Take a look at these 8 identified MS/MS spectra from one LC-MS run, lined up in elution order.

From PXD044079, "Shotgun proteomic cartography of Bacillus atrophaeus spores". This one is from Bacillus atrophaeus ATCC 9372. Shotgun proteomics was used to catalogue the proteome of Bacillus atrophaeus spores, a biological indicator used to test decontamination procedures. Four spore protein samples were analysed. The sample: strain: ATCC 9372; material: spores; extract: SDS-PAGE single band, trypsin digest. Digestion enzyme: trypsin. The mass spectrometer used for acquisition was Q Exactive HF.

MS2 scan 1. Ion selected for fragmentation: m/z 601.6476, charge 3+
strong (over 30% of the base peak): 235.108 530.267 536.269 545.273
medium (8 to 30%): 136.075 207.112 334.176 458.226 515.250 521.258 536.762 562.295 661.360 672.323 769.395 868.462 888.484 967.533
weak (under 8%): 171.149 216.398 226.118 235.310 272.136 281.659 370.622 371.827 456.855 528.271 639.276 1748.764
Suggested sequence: HVQHTSPQNIVNVSSR (highly likely, 90%)
Molecular formula: C75H123N27O25
Peak labels:
562.30	y5
661.36	y6
888.48	y8
458.23	b8²⁺
515.25	b9²⁺
545.27	y5-NH3
672.32	b6-H2O

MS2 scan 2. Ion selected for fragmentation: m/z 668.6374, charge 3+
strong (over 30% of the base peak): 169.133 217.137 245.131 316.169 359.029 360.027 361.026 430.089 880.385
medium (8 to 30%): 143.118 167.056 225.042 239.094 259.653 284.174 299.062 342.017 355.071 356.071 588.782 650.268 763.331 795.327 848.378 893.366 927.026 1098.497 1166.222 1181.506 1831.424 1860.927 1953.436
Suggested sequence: LMAVSEQM[+15.9949]AENHYAEHK (highly likely, 90%)
Molecular formula: C84H130N24O29S2
Peak labels:
284.17	y2
1098.50	y9
795.33	y13²⁺
880.39	y15²⁺
245.13	b2
316.17	b3
763.33	y13-CH4SO²⁺
217.14	a2

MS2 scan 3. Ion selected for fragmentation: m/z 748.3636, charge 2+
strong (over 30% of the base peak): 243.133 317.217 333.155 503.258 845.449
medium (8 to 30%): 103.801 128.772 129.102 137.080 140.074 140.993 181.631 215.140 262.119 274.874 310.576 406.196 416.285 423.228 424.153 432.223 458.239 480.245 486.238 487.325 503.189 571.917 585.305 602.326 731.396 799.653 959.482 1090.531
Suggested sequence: LEYMNPGSSVKDR (highly likely, 90%)
Molecular formula: C63H102N18O22S
Peak labels:
845.45	y8
423.23	y8²⁺
959.48	y9
480.25	y9²⁺
1090.53	y10
243.13	b2
406.20	b3
215.14	a2
424.15	int. EYM

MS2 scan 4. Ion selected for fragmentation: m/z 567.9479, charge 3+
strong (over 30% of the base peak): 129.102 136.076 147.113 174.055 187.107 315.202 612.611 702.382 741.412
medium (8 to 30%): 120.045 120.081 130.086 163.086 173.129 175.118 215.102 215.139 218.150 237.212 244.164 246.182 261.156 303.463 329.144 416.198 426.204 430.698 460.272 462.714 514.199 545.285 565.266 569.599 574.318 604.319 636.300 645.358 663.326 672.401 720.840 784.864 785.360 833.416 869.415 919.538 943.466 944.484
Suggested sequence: YGSKFQASMGAEAINK (highly likely, 90%)
Molecular formula: C74H116N20O24S
Peak labels:
147.11	y1
261.16	y2
574.32	y5
645.36	y6
702.38	y7
833.42	y8
869.42	b8
129.10	y1-H2O
130.09	y1-NH3
426.20	b8-H2O²⁺
329.14	int. GAEA
120.08	immonium F
136.08	immonium Y

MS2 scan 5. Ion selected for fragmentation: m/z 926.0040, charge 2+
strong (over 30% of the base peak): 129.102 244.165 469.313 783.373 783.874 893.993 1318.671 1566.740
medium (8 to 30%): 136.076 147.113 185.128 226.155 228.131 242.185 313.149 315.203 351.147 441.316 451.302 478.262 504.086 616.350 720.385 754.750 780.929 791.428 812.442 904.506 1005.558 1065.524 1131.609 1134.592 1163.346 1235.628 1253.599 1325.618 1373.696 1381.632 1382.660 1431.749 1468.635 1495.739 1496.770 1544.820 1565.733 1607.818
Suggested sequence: GGIKLM[+15.9949]TETLALEYAPK (almost certain, 99%)
Molecular formula: C83H139N19O26S
Peak labels:
147.11	y1
244.17	y2
315.20	y3
478.26	y4
720.39	y6
791.43	y7
904.51	y8
1005.56	y9
1134.59	y10
1235.63	y11
1382.66	y12
812.44	y14²⁺
228.13	b3
469.31	b5
616.35	b6
1131.61	b11
1607.82	b15
129.10	y1-H2O
226.16	y2-H2O
451.30	b5-H2O
441.32	a5
893.99	precursor-CH4SO²⁺
136.08	immonium Y

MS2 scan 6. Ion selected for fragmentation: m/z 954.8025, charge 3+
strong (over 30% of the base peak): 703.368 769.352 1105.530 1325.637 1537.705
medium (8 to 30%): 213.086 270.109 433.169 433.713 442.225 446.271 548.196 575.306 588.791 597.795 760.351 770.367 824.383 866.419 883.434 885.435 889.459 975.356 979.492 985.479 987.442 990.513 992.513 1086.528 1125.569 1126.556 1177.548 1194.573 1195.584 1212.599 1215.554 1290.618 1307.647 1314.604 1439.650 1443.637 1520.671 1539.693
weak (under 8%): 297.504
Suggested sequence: QVQLHNYIESLPDGYDTSVQETGIR (highly likely, 90%)
Molecular formula: C124H192N34O44
Peak labels:
446.27	y4
575.31	y5
703.37	y6
889.46	y8
990.51	y9
1105.53	y10
1325.64	y12
1537.71	y14
769.35	y14²⁺
883.43	b7
442.23	b7²⁺
1125.57	b9
1212.60	b10
987.44	b17²⁺
1307.65	y12-H2O
1520.67	y14-NH3
760.35	y14-H2O²⁺
866.42	b7-NH3
433.71	b7-NH3²⁺
979.49	b8-NH3
1194.57	b10-H2O
1195.58	b10-NH3
597.80	b10-H2O²⁺
213.09	int. PD
270.11	int. PDG
433.17	int. PDGY
548.20	int. PDGYD

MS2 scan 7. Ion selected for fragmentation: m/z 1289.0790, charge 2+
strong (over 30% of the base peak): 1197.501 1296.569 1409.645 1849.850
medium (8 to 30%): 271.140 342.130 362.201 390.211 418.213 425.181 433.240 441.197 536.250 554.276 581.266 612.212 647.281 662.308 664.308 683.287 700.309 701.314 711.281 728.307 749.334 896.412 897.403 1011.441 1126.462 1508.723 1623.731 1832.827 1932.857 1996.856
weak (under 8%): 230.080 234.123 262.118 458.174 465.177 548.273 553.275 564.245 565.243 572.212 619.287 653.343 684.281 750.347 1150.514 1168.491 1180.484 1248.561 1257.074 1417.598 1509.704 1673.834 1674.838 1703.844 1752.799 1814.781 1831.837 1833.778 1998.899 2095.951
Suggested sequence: GVNFYM[+15.9949]PEDVLVADDFSNDANTK (almost certain, 99%)
Molecular formula: C112H165N27O41S
Peak labels:
362.20	y3
433.24	y4
548.27	y5
662.31	y6
749.33	y7
896.41	y8
1011.44	y9
1126.46	y10
1197.50	y11
1296.57	y12
1409.65	y13
1508.72	y14
1623.73	y15
1752.80	y16
1849.85	y17
1996.86	y18
271.14	b3
418.21	b4
581.27	b5
728.31	b6
1168.49	b10
1180.48	y11-NH3
1831.84	y17-H2O
1832.83	y17-NH3
2095.95	y19-CH4SO
564.25	b5-NH3
664.31	b6-CH4SO
711.28	b6-NH3
390.21	a4
553.28	a5
700.31	a6
1257.07	precursor-CH4SO²⁺
234.12	int. NF-CO
262.12	int. NF
342.13	int. PED
425.18	int. NFY
441.20	int. PEDV
458.17	int. FYM[+15.9949]
572.21	int. NFYM[+15.9949]

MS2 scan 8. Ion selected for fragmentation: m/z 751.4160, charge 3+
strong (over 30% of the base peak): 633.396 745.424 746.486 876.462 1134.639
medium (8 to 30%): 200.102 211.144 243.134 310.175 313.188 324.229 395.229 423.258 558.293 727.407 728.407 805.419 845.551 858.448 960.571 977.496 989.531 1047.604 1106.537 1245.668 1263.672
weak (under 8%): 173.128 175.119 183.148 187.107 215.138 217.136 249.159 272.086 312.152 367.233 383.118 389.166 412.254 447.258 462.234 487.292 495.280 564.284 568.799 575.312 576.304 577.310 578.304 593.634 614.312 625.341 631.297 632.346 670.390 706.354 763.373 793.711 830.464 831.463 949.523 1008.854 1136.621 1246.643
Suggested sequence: QAIVYLGMIESSDVLPLLYK (almost certain, 99%)
Molecular formula: C105H170N22O30S
Peak labels:
310.18	y2
423.26	y3
633.40	y5
746.49	y6
845.55	y7
960.57	y8
1047.60	y9
1134.64	y10
1263.67	y11
632.35	y11²⁺
200.10	b2
313.19	b3
412.25	b4
575.31	b5
745.42	b7
876.46	b8
989.53	b9
1245.67	y11-H2O
1246.64	y11-NH3
830.46	y15-H2O²⁺
395.23	b4-NH3
558.29	b5-NH3
670.39	b6-H2O
727.41	b7-H2O
728.41	b7-NH3
858.45	b8-H2O
183.15	int. LP-CO
211.14	int. LP
215.14	int. IE-CO
243.13	int. IE
324.23	int. LPL
389.17	int. SSDV
447.26	int. AIVY
487.29	int. PLLY